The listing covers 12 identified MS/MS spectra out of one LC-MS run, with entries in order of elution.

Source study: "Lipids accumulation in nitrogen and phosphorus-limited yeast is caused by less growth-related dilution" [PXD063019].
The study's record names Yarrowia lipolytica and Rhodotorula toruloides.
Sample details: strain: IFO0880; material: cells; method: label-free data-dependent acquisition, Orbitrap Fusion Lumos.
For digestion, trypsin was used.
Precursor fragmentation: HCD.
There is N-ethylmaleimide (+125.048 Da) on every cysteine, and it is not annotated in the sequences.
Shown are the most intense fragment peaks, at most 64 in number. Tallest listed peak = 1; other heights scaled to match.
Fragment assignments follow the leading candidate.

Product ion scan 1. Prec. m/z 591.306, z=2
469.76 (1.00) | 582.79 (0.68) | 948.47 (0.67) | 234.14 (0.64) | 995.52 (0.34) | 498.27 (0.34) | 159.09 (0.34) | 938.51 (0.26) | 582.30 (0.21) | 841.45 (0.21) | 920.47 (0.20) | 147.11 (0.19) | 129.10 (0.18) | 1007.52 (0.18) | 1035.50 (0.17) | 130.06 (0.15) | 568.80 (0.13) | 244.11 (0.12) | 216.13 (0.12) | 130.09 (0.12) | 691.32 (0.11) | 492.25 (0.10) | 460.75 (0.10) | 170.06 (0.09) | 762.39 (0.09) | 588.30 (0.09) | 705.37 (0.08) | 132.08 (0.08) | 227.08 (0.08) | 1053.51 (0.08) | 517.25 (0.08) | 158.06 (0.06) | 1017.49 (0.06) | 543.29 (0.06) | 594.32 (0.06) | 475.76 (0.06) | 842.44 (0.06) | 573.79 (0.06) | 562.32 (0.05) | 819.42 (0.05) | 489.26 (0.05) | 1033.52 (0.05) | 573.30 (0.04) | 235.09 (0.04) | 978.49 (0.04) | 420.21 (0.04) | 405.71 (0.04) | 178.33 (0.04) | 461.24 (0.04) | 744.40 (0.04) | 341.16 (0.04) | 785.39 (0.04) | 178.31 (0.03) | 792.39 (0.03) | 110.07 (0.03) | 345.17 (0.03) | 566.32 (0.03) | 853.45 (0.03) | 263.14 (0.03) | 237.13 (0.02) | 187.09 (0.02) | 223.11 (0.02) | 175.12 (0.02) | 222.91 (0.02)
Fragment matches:
- y1, 147.11
- y2, 234.14
- y4, 420.21
- y6, 588.30
- y7, 744.40
- y8, 841.45
- y9, 938.51
- y9^2+, 469.76
- y10, 995.52
- y10^2+, 498.27
- b2, 244.11
- b3, 341.16
- b5, 594.32
- b7, 762.39
- b8, 819.42
- b9, 948.47
- b10, 1035.50
- y1-H2O, 129.10
- y1-NH3, 130.09
- y2-H2O, 216.13
- y3-H2O, 345.17
- y9-H2O^2+, 460.75
- y9-NH3^2+, 461.24
- y10-NH3, 978.49
- y10-H2O^2+, 489.26
- b10-H2O, 1017.49
- a5, 566.32
- a9, 920.47
- prec-H2O^2+, 582.30
- prec-NH3^2+, 582.79
- imm(W), 159.09
Leading candidate: WGPPRPAGESK
How sure: very high, 99%
Also possible: -
Modified residues: none | Backbone bonds with an ion: 9 of 10 | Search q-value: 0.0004

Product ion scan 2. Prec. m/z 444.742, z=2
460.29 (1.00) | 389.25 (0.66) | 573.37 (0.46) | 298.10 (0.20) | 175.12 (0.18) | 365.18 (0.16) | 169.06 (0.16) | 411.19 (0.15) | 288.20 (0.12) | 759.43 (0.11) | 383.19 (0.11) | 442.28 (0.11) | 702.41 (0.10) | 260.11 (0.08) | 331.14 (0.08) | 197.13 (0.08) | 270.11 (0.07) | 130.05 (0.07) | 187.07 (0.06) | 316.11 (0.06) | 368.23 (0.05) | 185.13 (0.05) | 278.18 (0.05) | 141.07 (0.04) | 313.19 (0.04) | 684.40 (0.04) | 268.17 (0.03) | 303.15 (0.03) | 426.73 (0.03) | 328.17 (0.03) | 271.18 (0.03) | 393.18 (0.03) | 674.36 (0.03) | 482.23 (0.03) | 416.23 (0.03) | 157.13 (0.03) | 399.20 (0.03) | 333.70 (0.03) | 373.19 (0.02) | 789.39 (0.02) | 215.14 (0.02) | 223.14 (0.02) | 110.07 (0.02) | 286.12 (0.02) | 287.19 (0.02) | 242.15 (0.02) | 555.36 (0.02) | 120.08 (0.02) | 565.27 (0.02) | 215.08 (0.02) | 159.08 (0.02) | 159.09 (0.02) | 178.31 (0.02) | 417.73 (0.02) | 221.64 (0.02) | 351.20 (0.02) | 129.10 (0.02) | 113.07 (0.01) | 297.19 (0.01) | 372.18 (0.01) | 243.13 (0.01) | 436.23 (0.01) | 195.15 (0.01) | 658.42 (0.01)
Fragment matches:
- y1, 175.12
- y2, 288.20
- y3, 389.25
- y4, 460.29
- y5, 573.37
- y5^2+, 287.19
- y6, 702.41
- y7, 759.43
- b2, 187.07
- b3, 316.11
- y2-NH3, 271.18
- y4-H2O, 442.28
- y4-H2O^2+, 221.64
- y5-H2O, 555.36
- y5-H2O^2+, 278.18
- y6-H2O, 684.40
- b2-H2O, 169.06
- b3-H2O, 298.10
- b4-H2O, 411.19
- b5-H2O, 482.23
- a2, 159.08
- prec-NH3^2+, 436.23
- internal LA-CO, 157.13
- internal LA, 185.13
- internal TI-H2O, 197.13
- internal TI, 215.14
- internal EL, 243.13
Leading candidate: EGELATIR
How sure: very high, 99%
Also possible: -
Modified residues: none | Backbone bonds with an ion: 7 of 7 | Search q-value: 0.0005

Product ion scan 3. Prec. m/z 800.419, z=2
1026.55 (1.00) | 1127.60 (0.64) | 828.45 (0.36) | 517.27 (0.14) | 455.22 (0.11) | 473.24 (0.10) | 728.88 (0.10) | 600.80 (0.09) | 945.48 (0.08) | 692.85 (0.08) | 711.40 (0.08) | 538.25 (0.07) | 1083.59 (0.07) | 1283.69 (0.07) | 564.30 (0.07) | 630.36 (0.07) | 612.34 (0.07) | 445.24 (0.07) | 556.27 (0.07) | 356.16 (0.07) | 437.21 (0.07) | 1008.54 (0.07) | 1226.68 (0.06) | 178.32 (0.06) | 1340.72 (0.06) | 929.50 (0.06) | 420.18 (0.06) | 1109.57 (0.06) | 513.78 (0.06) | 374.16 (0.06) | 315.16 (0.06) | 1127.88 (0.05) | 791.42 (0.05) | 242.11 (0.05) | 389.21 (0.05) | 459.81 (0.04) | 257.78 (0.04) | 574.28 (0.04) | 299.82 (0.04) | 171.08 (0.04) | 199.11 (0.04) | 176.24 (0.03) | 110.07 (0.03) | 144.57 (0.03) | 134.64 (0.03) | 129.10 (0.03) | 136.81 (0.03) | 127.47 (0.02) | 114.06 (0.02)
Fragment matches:
- y4, 389.21
- y6, 517.27
- y7, 630.36
- y9, 828.45
- y10, 929.50
- y11, 1026.55
- y11^2+, 513.78
- y12, 1127.60
- y12^2+, 564.30
- y13, 1226.68
- y14, 1283.69
- y15, 1340.72
- b5, 374.16
- b6, 473.24
- b7, 574.28
- y1-H2O, 129.10
- y3-NH3, 315.16
- y11-H2O, 1008.54
- b2-H2O, 171.08
- b3-H2O, 242.11
- b5-H2O, 356.16
- b6-H2O, 455.22
- b7-H2O, 556.27
- a6, 445.24
- prec-H2O^2+, 791.42
- internal TP, 199.11
Leading candidate: TSAGGVTPTPTLGAGQGK
How sure: very high, 99%
Also possible: -
Modified residues: none | Backbone bonds with an ion: 10 of 17 | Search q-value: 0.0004 | Protein match: BY PROTMAP: gi|472587293|gb|EMS24792.1| Rho guanyl-nucleotide exchange factor [Rhodosporidium toruloides NP11] gi|647401220|emb|CDR47302.1| RHTO0S14e01948g1_1 [Rhodosporidium toruloides] (FGENESH: predicted gene_2.580, A0A0K3CAI0) | Taxon: Rhodotorula toruloides

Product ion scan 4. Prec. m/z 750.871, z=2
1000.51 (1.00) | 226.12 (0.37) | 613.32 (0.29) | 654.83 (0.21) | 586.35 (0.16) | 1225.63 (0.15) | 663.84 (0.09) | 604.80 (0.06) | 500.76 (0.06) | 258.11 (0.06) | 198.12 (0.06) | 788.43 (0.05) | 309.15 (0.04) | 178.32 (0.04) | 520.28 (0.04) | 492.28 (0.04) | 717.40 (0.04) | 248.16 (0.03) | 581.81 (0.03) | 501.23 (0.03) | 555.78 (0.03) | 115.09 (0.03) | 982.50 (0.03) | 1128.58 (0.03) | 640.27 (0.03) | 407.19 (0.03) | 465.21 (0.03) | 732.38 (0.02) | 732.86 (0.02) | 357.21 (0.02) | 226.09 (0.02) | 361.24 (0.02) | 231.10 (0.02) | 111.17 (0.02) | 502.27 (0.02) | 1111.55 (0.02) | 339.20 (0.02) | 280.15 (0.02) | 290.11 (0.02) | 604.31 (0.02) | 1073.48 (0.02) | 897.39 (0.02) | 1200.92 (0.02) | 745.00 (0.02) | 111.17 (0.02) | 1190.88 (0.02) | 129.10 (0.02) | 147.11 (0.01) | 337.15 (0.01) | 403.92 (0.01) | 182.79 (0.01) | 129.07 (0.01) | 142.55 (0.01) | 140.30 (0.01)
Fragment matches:
- y1, 147.11
- y2, 248.16
- y3, 361.24
- y5, 586.35
- y6, 717.40
- y7, 788.43
- y9, 1000.51
- y9^2+, 500.76
- y10, 1128.58
- y11, 1225.63
- y11^2+, 613.32
- y12^2+, 663.84
- b5, 501.23
- y1-H2O, 129.10
- y9-H2O, 982.50
- y10-NH3, 1111.55
- y10-H2O^2+, 555.78
- y11-H2O^2+, 604.31
- y11-NH3^2+, 604.80
- y12-H2O^2+, 654.83
- b3-H2O, 258.11
- internal PQ-CO, 198.12
- internal PQ, 226.12
- internal PQL, 339.20
- internal PQPDAM, 640.27
Leading candidate: SSTPQPDAMPQLTK
How sure: very high, 99%
Also possible: -
Modified residues: none | Backbone bonds with an ion: 10 of 13 | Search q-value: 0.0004

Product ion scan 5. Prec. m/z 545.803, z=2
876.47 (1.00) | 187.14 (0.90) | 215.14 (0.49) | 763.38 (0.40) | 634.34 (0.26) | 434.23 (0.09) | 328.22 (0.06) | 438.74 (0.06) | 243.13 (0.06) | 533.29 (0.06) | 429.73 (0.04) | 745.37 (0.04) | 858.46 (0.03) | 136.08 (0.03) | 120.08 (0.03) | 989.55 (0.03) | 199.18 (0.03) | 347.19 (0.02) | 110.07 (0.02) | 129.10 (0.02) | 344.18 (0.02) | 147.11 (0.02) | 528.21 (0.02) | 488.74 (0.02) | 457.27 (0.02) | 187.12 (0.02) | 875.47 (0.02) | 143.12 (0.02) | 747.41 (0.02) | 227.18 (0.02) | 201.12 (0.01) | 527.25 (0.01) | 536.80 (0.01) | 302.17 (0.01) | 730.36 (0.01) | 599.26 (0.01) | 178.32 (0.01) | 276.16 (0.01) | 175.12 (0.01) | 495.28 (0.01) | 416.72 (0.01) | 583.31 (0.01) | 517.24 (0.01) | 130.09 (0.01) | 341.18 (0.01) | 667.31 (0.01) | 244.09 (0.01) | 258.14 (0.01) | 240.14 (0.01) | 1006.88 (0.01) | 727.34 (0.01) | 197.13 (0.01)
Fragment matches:
- y1, 147.11
- y2, 276.16
- y3, 347.19
- y4, 434.23
- y5, 533.29
- y6, 634.34
- y7, 763.38
- y8, 876.47
- y8^2+, 438.74
- y9, 989.55
- y9^2+, 495.28
- b2, 215.14
- b3, 328.22
- b4, 457.27
- y1-H2O, 129.10
- y1-NH3, 130.09
- y2-H2O, 258.14
- y7-H2O, 745.37
- y8-H2O, 858.46
- y8-H2O^2+, 429.73
- b2-H2O, 197.13
- a2, 187.14
- prec-H2O^2+, 536.80
- internal LL-CO, 199.18
- internal TV, 201.12
- internal LL, 227.18
- internal LE, 243.13
- internal LET, 344.18
Leading candidate: TLLETVSAEK
How sure: very high, 99%
Also possible: -
Modified residues: none | Backbone bonds with an ion: 9 of 9 | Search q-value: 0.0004

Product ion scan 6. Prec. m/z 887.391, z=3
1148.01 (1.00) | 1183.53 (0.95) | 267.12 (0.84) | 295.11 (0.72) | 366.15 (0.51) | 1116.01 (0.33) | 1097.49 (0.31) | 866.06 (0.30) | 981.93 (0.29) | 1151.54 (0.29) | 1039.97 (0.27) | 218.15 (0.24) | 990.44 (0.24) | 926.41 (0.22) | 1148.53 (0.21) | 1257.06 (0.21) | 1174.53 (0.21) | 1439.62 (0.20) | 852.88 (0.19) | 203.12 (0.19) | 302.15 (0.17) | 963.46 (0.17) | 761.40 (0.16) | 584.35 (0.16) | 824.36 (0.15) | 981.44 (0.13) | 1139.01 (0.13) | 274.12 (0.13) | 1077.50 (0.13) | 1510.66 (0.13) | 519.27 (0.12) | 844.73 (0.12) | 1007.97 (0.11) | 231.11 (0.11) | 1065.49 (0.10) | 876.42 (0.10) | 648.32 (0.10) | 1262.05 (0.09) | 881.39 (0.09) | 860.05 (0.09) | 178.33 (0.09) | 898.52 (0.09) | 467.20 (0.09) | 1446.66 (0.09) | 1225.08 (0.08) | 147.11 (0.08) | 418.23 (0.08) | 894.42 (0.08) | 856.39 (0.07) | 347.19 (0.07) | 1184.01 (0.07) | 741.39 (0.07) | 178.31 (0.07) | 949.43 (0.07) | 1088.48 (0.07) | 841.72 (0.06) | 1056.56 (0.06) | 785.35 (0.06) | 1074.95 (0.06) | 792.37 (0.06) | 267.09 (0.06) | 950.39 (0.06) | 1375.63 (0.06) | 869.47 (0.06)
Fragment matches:
- y1, 147.11
- y2, 218.15
- y3, 347.19
- y4, 418.23
- y5, 519.27
- y6, 648.32
- y7, 761.40
- y8, 876.42
- y9, 963.46
- y10, 1077.50
- y11, 1148.53
- y14, 1439.62
- y15, 1510.66
- y16^2+, 824.36
- y17^2+, 852.88
- y18^2+, 926.41
- y19^2+, 990.44
- y20^2+, 1039.97
- y21^2+, 1097.49
- y22^2+, 1148.01
- y23^2+, 1183.53
- y24^2+, 1257.06
- b2, 295.11
- b3, 366.15
- b4, 467.20
- b18^2+, 950.39
- y14-CH4SO, 1375.63
- y15-CH4SO, 1446.66
- y16-CH4SO^2+, 792.37
- y19-H2O^2+, 981.44
- y19-NH3^2+, 981.93
- y20-CH4SO^2+, 1007.97
- y21-CH4SO^2+, 1065.49
- y21-H2O^2+, 1088.48
- y22-CH4SO^2+, 1116.01
- y22-H2O^2+, 1139.01
- y23-CH4SO^2+, 1151.54
- y23-H2O^2+, 1174.53
- b2-CH4SO, 231.11
- b3-CH4SO, 302.15
- a2, 267.12
- prec-CH4SO^3+, 866.06
- prec-H2O^3+, 881.39
Leading candidate: M(ox)FATDVQFGHAGSM(ox)ANSDLETAEAK
How sure: very high, 99%
Also possible: -
Modified residues: oxidation on M1 and oxidation on M14 | Backbone bonds with an ion: 22 of 24 | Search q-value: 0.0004

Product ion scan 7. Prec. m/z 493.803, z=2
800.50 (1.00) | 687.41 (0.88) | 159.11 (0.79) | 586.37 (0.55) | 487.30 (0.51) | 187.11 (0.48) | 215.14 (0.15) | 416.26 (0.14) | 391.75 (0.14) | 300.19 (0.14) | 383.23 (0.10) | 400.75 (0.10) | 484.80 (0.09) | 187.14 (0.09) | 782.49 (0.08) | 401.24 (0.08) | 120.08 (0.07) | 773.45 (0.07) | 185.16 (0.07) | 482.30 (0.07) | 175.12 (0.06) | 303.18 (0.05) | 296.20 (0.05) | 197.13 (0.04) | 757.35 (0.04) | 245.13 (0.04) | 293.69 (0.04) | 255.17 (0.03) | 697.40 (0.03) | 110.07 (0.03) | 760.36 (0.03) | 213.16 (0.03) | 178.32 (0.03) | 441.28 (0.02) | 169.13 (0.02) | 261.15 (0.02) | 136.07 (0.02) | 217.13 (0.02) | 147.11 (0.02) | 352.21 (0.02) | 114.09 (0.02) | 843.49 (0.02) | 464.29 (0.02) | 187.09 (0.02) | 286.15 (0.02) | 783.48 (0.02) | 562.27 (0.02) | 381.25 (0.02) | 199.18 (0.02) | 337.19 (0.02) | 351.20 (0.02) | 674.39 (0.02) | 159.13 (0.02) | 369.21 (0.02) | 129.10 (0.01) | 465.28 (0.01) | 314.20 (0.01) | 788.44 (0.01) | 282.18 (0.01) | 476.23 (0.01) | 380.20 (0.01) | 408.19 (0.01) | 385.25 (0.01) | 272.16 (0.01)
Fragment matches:
- y1, 175.12
- y2, 303.18
- y3, 416.26
- y4, 487.30
- y5, 586.37
- y5^2+, 293.69
- y6, 687.41
- y7, 800.50
- y7^2+, 400.75
- b2, 187.11
- b3, 300.19
- b4, 401.24
- y2-NH3, 286.15
- y7-H2O, 782.49
- y7-NH3, 783.48
- y7-H2O^2+, 391.75
- y8-H2O^2+, 441.28
- b3-H2O, 282.18
- b4-H2O, 383.23
- b5-H2O, 482.30
- a2, 159.11
- prec-H2O^2+, 484.80
- internal VL-CO, 185.16
- internal LT-CO, 187.14
- internal LT-H2O, 197.13
- internal VL, 213.16
- internal LT, 215.14
- internal TVA, 272.16
- internal VLT-H2O, 296.20
- internal VLT, 314.20
Leading candidate: SVLTVALQR
How sure: very high, 99%
Also possible: -
Modified residues: none | Backbone bonds with an ion: 7 of 8 | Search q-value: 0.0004

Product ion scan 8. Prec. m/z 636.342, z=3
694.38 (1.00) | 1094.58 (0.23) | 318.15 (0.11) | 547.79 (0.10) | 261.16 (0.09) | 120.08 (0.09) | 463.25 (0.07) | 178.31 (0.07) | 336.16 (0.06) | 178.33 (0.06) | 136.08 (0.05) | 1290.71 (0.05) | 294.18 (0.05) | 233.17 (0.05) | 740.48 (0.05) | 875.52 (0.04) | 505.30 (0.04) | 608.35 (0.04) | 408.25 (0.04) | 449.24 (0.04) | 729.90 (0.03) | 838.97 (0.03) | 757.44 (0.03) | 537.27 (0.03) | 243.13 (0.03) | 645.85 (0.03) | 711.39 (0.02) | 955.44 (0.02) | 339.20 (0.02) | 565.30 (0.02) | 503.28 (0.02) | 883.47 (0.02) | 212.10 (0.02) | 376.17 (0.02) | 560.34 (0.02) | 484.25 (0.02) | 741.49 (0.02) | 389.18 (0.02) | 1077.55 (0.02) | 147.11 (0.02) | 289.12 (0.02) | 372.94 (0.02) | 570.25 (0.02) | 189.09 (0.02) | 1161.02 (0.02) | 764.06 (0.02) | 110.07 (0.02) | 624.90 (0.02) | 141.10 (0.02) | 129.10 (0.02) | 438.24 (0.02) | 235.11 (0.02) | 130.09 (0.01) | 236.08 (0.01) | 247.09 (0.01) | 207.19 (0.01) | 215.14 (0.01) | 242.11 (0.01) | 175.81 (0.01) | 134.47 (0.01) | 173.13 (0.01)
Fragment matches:
- y6, 711.39
- y8, 883.47
- y10, 1094.58
- y10^2+, 547.79
- y12, 1290.71
- y12^2+, 645.85
- y13^2+, 694.38
- y14^2+, 729.90
- b2, 189.09
- b3, 336.16
- b4, 449.24
- y10-NH3, 1077.55
- b3-H2O, 318.15
- internal PN, 212.10
- internal TL, 215.14
- internal FL-CO, 233.17
- internal FL, 261.16
- internal PPV, 294.18
- imm(H), 110.07
- imm(F), 120.08
Leading candidate: STFLAPPVPNTAGQHTLR
How sure: high, 90%
Also possible: -
Modified residues: none | Backbone bonds with an ion: 8 of 17 | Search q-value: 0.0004

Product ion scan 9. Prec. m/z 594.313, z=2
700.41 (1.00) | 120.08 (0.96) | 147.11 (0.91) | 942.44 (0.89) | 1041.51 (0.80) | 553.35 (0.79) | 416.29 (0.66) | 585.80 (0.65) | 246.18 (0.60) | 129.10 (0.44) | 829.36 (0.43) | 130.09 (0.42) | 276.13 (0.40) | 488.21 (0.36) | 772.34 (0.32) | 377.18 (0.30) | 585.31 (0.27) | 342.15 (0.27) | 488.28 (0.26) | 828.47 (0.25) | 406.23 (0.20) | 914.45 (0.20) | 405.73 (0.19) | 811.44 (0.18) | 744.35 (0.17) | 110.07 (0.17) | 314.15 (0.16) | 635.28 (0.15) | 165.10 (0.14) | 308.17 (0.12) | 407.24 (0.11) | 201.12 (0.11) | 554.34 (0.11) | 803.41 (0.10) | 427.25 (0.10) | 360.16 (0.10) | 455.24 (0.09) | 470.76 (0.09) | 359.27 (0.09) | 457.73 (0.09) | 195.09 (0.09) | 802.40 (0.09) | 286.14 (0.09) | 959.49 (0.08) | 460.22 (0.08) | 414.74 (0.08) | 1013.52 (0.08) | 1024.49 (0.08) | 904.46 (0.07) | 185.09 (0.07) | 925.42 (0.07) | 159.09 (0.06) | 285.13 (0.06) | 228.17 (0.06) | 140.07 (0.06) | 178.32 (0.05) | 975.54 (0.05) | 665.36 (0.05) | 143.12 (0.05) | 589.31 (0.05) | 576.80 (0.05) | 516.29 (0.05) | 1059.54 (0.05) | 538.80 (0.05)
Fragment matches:
- y1, 147.11
- y2, 246.18
- y3, 359.27
- y4, 416.29
- y5, 553.35
- y6, 700.41
- y7, 828.47
- y7^2+, 414.74
- y8, 975.54
- y8^2+, 488.28
- y9^2+, 538.80
- b3, 360.16
- b4, 488.21
- b5, 635.28
- b6, 772.34
- b7, 829.36
- b8, 942.44
- b9, 1041.51
- y1-H2O, 129.10
- y1-NH3, 130.09
- y2-H2O, 228.17
- y7-NH3, 811.44
- y7-NH3^2+, 406.23
- b3-H2O, 342.15
- b8-NH3, 925.42
- b9-NH3, 1024.49
- a2, 185.09
- a4, 460.22
- a6, 744.35
- a8, 914.45
- a9, 1013.52
- prec-H2O^2+, 585.31
- prec-NH3^2+, 585.80
- internal HG, 195.09
- internal FQ, 276.13
- internal FH, 285.13
- internal HGI, 308.17
- internal TFQ, 377.18
- internal HGIV, 407.24
- internal FHGI, 455.24
- imm(H), 110.07
- imm(F), 120.08
Leading candidate: (pyro)-QTFQFHGIVK
How sure: very high, 99%
Also possible: -
Modified residues: cyclisation to pyroglutamate on the N-terminus | Backbone bonds with an ion: 9 of 9 | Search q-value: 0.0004

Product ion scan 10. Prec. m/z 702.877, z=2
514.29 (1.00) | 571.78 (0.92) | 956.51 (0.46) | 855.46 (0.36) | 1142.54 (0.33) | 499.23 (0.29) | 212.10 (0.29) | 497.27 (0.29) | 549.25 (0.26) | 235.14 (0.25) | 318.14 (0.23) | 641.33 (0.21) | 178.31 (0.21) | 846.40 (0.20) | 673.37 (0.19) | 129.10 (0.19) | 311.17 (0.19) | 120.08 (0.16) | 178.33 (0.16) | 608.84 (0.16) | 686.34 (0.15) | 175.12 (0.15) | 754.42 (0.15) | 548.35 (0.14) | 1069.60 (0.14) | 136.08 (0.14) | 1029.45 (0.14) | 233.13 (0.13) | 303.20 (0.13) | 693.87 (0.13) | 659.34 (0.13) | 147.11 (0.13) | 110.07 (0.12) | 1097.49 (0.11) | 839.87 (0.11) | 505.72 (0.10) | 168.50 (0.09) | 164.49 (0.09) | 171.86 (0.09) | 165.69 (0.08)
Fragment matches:
- y1, 175.12
- y5, 641.33
- y6, 754.42
- y7, 855.46
- y8, 956.51
- y9, 1069.60
- y10^2+, 608.84
- b3-H2O, 318.14
- prec-H2O^2+, 693.87
- imm(H), 110.07
- imm(F), 120.08
Leading candidate: TSFLTTISHEIR
How sure: very high, 99%
Also possible: -
Modified residues: none | Backbone bonds with an ion: 7 of 11 | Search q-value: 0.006

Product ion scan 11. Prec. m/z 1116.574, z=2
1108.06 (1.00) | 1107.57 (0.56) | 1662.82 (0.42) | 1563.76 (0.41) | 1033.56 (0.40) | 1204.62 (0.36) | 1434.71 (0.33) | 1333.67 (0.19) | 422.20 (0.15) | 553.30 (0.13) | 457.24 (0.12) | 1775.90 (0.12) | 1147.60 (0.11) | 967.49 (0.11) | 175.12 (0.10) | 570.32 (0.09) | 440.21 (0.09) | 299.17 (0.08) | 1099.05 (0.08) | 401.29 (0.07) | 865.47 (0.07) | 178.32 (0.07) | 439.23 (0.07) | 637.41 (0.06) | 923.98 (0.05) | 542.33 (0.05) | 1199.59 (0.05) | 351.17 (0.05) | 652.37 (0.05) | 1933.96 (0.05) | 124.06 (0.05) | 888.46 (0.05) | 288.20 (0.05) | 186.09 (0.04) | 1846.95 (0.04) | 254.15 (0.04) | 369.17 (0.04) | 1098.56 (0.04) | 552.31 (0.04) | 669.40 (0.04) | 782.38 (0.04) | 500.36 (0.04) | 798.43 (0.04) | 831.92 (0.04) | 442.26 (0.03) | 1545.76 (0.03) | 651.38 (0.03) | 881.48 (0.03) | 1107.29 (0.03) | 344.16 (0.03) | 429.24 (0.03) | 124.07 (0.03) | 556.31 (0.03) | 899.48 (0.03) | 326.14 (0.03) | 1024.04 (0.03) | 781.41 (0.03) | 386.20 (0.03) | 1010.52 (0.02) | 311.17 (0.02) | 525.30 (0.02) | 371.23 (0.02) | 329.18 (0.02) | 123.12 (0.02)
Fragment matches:
- y1, 175.12
- y2, 288.20
- y3, 401.29
- y4, 500.36
- y5, 637.41
- y6, 865.47
- y8, 1033.56
- y9, 1147.60
- y10, 1204.62
- y11, 1333.67
- y12, 1434.71
- y13, 1563.76
- y13^2+, 782.38
- y14, 1662.82
- y14^2+, 831.92
- y15, 1775.90
- y15^2+, 888.46
- y16, 1846.95
- y16^2+, 923.98
- y17, 1933.96
- y17^2+, 967.49
- y18^2+, 1024.04
- b2, 186.09
- b3, 299.17
- b4, 386.20
- b5, 457.24
- b6, 570.32
- b7, 669.40
- b8, 798.43
- b9, 899.48
- b12, 1199.59
- y13-H2O, 1545.76
- b4-NH3, 369.17
- b5-H2O, 439.23
- b5-NH3, 440.21
- b6-H2O, 552.31
- b6-NH3, 553.30
- b7-H2O, 651.38
- b7-NH3, 652.37
- b8-NH3, 781.41
- b9-H2O, 881.48
- b10-H2O, 1010.52
- a5, 429.24
- a6, 542.33
- prec-H2O^2+, 1107.57
- prec-NH3^2+, 1108.06
- internal GISA, 329.18
- internal SAIV, 371.23
Leading candidate: QGISAIVETEGNPACHVILR
How sure: very high, 99%
Also possible: -
Modified residues: only the fixed ones | Backbone bonds with an ion: 17 of 19 | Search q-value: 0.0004

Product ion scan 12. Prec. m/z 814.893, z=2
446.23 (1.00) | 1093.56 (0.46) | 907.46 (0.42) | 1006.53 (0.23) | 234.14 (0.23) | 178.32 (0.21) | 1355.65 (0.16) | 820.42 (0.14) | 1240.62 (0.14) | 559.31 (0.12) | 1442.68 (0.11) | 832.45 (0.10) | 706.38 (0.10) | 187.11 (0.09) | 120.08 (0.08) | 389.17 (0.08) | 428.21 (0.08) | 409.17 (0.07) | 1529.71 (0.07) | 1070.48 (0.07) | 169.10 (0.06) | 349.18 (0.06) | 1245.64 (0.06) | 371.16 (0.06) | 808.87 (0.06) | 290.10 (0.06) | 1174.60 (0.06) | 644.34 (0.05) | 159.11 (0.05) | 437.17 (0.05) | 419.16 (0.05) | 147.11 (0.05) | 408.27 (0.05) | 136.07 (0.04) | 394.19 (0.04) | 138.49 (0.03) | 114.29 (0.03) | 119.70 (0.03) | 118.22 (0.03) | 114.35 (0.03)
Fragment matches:
- y1, 147.11
- y2, 234.14
- y3, 349.18
- y4, 446.23
- y5, 559.31
- y6, 706.38
- y7, 820.42
- y8, 907.46
- y9, 1006.53
- y10, 1093.56
- y11, 1240.62
- y12, 1355.65
- y13, 1442.68
- y14, 1529.71
- b2, 187.11
- b4, 389.17
- b10, 1070.48
- y4-H2O, 428.21
- b2-H2O, 169.10
- b4-H2O, 371.16
- a2, 159.11
- internal SSD, 290.10
- internal SSDF, 437.17
- imm(F), 120.08
Leading candidate: VSSDFSVSNFLPDSK
How sure: very high, 99%
Also possible: -
Modified residues: none | Backbone bonds with an ion: 14 of 14 | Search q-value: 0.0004